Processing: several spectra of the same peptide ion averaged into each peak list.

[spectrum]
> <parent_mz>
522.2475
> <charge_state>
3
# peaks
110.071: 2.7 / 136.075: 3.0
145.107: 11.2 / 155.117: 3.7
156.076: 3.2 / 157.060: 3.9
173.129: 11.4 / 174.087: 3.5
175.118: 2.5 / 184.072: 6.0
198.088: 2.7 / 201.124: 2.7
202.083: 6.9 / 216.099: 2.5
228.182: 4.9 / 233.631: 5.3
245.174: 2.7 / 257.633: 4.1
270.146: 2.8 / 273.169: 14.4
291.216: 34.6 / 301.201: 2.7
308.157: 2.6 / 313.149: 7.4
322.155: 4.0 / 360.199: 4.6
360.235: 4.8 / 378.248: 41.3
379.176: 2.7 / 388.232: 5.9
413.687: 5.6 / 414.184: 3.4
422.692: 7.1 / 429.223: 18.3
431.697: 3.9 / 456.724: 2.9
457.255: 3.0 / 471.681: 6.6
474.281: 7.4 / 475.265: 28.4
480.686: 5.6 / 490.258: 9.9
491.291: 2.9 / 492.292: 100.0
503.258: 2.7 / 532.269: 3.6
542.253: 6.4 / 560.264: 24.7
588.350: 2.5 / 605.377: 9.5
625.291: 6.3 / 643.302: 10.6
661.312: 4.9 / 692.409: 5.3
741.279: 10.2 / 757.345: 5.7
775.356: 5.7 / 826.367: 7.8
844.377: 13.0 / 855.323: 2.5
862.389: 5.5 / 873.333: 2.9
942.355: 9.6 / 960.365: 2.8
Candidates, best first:
1) [iTRAQ4plex]-QSS[Phospho]MTNSINSK[iTRAQ4plex] [good]
Molecular formula: C54[13C]6H106N17[15N]2O25PS
Matched intensity: 70%
Bonds covered: 7 of 10
Order not fixed by the main ion series: S3-N6
Annotation:
291.216  y1
378.248  y2
492.292  y3
605.377  y4
692.409  y5
273.169  b1
360.199  b2
873.333  b6
960.365  b7
360.235  y2-H2O
474.281  y3-H2O
475.265  y3-NH3
588.350  y4-NH3
429.223  b3-H3PO4
560.264  b4-H3PO4
661.312  b5-H3PO4
741.279  b5-H2O
775.356  b6-H3PO4
855.323  b6-H2O
862.389  b7-H3PO4
942.355  b7-H2O
245.174  a1
173.129  int SI-CO
174.087  int NS-CO
184.072  int NS-H2O
198.088  int TN-H2O
201.124  int SI
202.083  int NS
216.099  int TN
145.107  tag ion

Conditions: Source organism: Plasmodium falciparum. Acquired with HCD fragmentation.